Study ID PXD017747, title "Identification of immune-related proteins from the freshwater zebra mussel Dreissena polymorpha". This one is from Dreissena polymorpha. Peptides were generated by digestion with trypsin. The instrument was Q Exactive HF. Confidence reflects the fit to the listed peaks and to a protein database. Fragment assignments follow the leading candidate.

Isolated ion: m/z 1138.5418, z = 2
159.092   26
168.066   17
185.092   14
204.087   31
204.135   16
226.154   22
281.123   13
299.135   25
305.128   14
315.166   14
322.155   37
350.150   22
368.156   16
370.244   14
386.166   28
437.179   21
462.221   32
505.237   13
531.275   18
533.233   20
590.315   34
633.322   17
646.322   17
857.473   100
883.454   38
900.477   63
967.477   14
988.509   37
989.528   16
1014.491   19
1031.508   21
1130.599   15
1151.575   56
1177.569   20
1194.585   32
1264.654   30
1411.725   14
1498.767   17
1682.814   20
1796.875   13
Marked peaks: none
Peptide matches: no peptide assigned
Observed mass: 2275.069 Da